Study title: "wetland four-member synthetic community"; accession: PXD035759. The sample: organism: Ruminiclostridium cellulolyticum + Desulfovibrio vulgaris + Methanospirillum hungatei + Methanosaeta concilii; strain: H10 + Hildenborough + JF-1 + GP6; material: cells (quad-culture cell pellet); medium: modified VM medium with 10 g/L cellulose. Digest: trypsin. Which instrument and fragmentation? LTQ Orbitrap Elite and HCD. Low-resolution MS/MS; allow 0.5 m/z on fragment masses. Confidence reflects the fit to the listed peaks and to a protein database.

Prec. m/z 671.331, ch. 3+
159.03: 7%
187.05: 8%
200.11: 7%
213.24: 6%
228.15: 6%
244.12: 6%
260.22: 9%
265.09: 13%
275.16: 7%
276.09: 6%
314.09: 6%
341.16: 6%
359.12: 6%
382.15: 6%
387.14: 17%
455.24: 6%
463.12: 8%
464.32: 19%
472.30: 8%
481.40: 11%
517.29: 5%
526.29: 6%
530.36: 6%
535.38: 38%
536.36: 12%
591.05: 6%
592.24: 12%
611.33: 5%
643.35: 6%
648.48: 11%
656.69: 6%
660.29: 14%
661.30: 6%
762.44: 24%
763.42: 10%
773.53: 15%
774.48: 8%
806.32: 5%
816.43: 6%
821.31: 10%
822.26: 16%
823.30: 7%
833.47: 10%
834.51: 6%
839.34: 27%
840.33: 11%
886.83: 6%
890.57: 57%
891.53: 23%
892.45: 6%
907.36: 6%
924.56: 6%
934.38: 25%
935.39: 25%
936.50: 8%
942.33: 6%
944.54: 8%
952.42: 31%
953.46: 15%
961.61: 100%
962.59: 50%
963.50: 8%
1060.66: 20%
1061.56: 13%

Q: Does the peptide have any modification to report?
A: The answer is no.

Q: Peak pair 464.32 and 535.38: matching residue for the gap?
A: Gap 71.06: alanine (A), residue mass 71.04.

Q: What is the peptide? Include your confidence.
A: EYGMEDNLVAGANIAGFLK - 99%

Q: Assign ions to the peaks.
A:
y2 260.22
a2 265.09
b2-H2O 275.16
b4-H2O 463.12
y4 464.32
y10^2 481.40
b9^2 526.29
y5 535.38
y5 13C 536.36
b5-H2O 592.24
y6 648.48
y7 762.44
y7 13C 763.42
b7-H2O 821.31
b7-NH3 822.26
b7-NH3 13C 823.30
y8 833.47
y8 13C 834.51
b7 839.34
b7 13C 840.33
y9 890.57
y9 13C 891.53
b8-H2O 934.38
b8-NH3 935.39
b8-NH3 13C 936.50
y10-NH3 944.54
b8 952.42
b8 13C 953.46
y10 961.61
y10 13C 962.59
y11 1060.66
y11 13C 1061.56

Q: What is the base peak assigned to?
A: m/z 961.61 = y10; the last 10 residues (AGANIAGFLK), charge 1+.

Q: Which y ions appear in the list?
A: y2, y4, y5, y6, y7, y8, y9, y10 and y11.

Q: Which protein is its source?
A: Glutamate dehydrogenase (Ccel_2430, B8I5M4, Ruminiclostridium cellulolyticum), residues 415 to 433.